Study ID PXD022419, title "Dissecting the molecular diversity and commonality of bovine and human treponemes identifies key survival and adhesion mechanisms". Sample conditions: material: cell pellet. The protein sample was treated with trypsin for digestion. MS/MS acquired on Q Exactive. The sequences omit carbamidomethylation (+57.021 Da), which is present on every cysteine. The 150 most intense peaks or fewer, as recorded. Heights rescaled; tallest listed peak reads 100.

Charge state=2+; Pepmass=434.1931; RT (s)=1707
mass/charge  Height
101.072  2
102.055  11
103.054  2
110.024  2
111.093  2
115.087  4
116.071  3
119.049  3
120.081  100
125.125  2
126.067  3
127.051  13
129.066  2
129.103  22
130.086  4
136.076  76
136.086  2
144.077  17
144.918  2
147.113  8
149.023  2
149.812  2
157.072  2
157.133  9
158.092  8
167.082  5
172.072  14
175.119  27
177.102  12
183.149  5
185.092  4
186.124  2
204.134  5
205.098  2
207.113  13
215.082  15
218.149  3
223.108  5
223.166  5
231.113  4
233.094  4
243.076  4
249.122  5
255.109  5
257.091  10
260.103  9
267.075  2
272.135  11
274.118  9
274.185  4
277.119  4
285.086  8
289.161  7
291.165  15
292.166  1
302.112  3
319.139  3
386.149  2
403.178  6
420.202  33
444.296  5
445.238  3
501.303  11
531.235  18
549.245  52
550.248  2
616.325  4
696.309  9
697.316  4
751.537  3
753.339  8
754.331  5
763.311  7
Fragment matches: 102.06 [Imm-E] | 120.08 [Imm-F] | 144.08 [a2] | 158.09 [y1-17] | 172.07 [b2] | 175.12 [y1] | 177.10 [GF-28 internal] | 205.10 [GF internal] | 249.12 [FE-28 internal] | 272.14 [y2-17] | 277.12 [FE internal] | 289.16 [y2] | 302.11 [b3-17] | 319.14 [b3] | 403.18 [y3-17] | 420.20 [y3] | 531.24 [y4-18] | 549.25 [y4] | 550.25 [y4 isotope] | 696.31 [y5] | 697.32 [y5 isotope] | 753.34 [y6]
Best hit: NGFEMNR
Estimated probability: 99%
PTMs: none
Theoretical neutral mass: 866.3705 Da
Mass error: +1.3 ppm
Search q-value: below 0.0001
Source protein: pyridoxal kinase (pdxK, A0A0B7GWD6)
Protein positions: 248-254
Observed mass: 866.372 Da
Order taken from the database: none